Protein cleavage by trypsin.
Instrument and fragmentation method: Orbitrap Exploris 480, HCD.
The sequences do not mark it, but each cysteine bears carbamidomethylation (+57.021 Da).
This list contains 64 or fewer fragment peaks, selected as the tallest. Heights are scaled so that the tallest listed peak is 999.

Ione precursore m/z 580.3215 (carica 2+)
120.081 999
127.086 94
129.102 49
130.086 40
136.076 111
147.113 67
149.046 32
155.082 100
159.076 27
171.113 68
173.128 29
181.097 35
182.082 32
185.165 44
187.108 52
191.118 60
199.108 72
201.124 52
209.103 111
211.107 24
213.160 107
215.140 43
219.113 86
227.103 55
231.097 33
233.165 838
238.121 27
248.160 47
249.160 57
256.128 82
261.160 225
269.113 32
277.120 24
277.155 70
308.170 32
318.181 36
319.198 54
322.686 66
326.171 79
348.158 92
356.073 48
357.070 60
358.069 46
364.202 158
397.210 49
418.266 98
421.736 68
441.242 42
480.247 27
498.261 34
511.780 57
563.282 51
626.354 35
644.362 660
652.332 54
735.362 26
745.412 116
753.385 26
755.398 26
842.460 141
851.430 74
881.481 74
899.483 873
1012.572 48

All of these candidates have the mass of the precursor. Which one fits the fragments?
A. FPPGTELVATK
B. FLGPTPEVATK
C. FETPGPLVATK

FLGPTPEVATK, listed as B. b and y ions with a match: 5 for A, 13 for B and 6 for C.

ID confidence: 99%
Ions assigned: imm(F) (120.081); internal-GP-CO (127.086); y1-H2O (129.102); y1-NH3 (130.086); y1 (147.113); internal-GP (155.082); internal-LG (171.113); internal-PT-H2O (181.097); internal-PT (199.108); internal-PE (227.103); a2 (233.165); internal-GPT-H2O (238.121); y2 (248.160); internal-GPT (256.128); b2 (261.160); b3 (318.181); y3 (319.198); y6++ (322.686); internal-PEV (326.171); y7-H2O++ (364.202); internal-PEVA (397.210); y4 (418.266); y8++ (421.736); y9-H2O++ (441.242); y6-H2O (626.354); y6 (644.362); y7 (745.412); y8 (842.460); y9-H2O (881.481); y9 (899.483); y10 (1012.572)